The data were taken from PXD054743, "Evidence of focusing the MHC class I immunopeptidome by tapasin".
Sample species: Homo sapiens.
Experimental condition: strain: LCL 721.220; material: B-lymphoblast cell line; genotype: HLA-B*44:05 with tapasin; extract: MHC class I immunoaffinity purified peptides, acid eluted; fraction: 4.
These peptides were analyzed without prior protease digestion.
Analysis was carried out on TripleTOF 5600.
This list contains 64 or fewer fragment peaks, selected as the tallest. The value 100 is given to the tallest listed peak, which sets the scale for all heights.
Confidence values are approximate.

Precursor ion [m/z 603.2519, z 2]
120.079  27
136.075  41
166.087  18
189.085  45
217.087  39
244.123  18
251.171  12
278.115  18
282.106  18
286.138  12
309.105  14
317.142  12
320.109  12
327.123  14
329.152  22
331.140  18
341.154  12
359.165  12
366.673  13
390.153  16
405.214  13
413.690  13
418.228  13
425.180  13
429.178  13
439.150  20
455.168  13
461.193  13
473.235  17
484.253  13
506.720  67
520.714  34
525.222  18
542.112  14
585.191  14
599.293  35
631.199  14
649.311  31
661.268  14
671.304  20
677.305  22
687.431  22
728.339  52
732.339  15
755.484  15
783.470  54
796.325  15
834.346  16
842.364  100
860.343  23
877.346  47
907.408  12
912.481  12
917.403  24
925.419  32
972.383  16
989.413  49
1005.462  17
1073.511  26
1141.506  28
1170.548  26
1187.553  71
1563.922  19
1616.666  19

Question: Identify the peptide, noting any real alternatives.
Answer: SEM[Oxidation]NERNYF
Estimated probability: 99%
Competing matches: none

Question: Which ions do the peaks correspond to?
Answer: [(166.087, "y1"), (329.152, "y2"), (599.293, "y4"), (728.339, "y5"), (842.364, "y6"), (989.413, "y7"), (877.346, "b7"), (520.714, "b8^2+"), (425.180, "y3-18"), (925.419, "y7-64"), (972.383, "y7-17"), (189.085, "a2"), (120.079, "imm. F"), (136.075, "imm. Y")]